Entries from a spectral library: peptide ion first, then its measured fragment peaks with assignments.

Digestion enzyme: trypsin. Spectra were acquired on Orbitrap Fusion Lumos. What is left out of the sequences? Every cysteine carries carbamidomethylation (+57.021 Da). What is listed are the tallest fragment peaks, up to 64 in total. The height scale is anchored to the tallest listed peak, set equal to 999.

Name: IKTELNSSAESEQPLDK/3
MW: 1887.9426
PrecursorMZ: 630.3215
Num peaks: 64
102.055 127 E immonium
104.053 222
129.102 522 y1-H2O
130.086 124 y1-NH3
136.076 361
147.113 354 y1
157.097 111
185.092 95
201.123 77
203.121 86
226.118 97
231.096 83
233.128 276
243.115 70
246.181 292
254.113 94
261.123 169
262.140 215 y2
272.123 68
288.140 121
326.172 127 int. PLD
361.208 88
372.223 228
439.200 70
472.276 999 b4
491.252 378
493.240 118
500.260 111
549.247 421
572.786 243
582.323 69 y5-H2O
583.305 253 y5-NH3
597.298 100
600.333 100 y5
615.305 86
713.288 209
729.373 115 y6
742.856 98
797.420 119
815.423 81
816.408 566 y7
826.369 90
828.454 113
834.381 84
837.442 78
873.466 108 b8
884.448 309
902.451 105
913.404 244
927.442 154 y8-H2O
944.496 75 b9
945.456 310 y8
981.494 99
1000.432 440
1016.487 123 y9
1097.478 87
1128.488 153
1257.527 221
1272.606 140
1356.608 177
1373.667 309
1502.712 465
1601.780 387
1789.832 319
Reliability: 99%

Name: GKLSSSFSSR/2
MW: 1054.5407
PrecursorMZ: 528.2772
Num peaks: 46
104.053 35
110.071 14
129.102 773
130.087 22
141.102 232
147.113 39
169.097 92 b2-NH3
175.118 43 y1
186.123 206 b2
212.140 21
215.121 31
226.192 15
233.304 18
243.115 28
257.161 31
260.142 90
271.212 27 a3
299.203 23 b3
315.185 94
358.871 20
399.228 106
455.251 19
463.278 31
471.345 16
483.256 32
484.632 17
497.257 49
500.919 18
505.766 22
506.313 28
517.307 20
519.805 48
532.314 28
583.280 20 y5
611.355 35
629.360 542
651.351 44
670.315 25 y6
700.395 95
757.345 533 y7
779.445 59
797.450 816
809.387 47
870.432 264 y8
1010.574 33
1055.640 999
Reliability: 99%

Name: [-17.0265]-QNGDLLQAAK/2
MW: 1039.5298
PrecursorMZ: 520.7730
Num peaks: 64
101.071 65 Q immonium
128.081 29
129.066 25
129.102 194 y1-H2O
130.086 123 y1-NH3
143.118 16
147.113 240 y1
197.103 71
200.103 22
200.139 35 y2-H2O
201.123 16 y2-NH3
209.056 27 b2-NH3
218.150 186 y2
225.098 90
226.081 60 b2
242.149 35
243.132 24
271.139 24 int. QAA
278.152 40
282.120 20
283.103 37 b3
289.186 231 y3
309.119 35
313.188 30 int. LQA
335.098 66
352.124 30
355.233 16 int. LLQ
380.119 51 b4-H2O
381.103 73 b4-NH3
384.227 16
397.146 156
398.130 181 b4
399.234 55 y4-H2O
400.218 126 y4-NH3
417.245 149 y4
448.180 36
466.190 25
483.221 36
493.204 28 b5-H2O
494.187 32 b5-NH3
502.269 49
509.711 18
510.229 177
511.220 89
530.328 218 y5
578.294 17
595.319 46
606.286 33 b6-H2O
623.312 328
640.340 49
643.413 151 y6
723.380 31
734.349 30 b7-H2O
751.371 390
758.438 35 y7
794.409 31
805.381 36 b8-H2O
815.461 109 y8
822.409 250
865.450 20
893.447 128
912.473 34 y9-NH3
1022.527 153
1039.550 999
Reliability: 99%

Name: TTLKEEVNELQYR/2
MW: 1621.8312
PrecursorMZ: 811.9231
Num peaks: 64
120.080 17
129.102 488
130.086 50
136.074 26 Y immonium
147.112 17
157.096 27
159.076 17
175.103 57
175.118 51 y1
185.092 131 b2-H2O
187.143 20
193.097 203
203.102 143 b2
240.132 35 int. KE-H2O
242.186 131 int. LK
244.092 18 int. NE
258.143 16 int. KE
259.092 16 int. EE
298.175 130 b3-H2O
311.138 27
321.156 18 y2-NH3
338.182 55 y2
347.228 23
353.217 15 int. LKE-H2O
356.160 143
371.229 27 int. LKE
384.152 26
387.185 36 int. KEE
415.177 16
444.277 27 b4
449.210 17 y3-NH3
466.240 60 y3
486.252 15 int. KEEV
555.313 41 b5-H2O
573.324 74 b5
579.324 128 y4
645.326 16 y10-H2O(2+)
645.819 35 y10-NH3(2+)
702.365 37 b6
708.368 78 y5
802.917 31 precursor-H2O(2+)
805.382 24 y6-NH3
822.409 308 y6
830.419 15
917.461 22
921.476 306 y7
940.390 18
981.455 19
1032.507 34 y8-H2O
1033.495 17 y8-NH3
1050.519 557 y8
1075.535 22
1139.533 22
1161.550 73 y9-H2O
1176.568 45
1179.561 999 y9
1240.574 31
1290.630 21 y10-NH3
1307.656 590 y10
1420.734 83 y11
1420.753 52
1521.778 29 y12
1558.668 28
1622.850 270
Reliability: 99%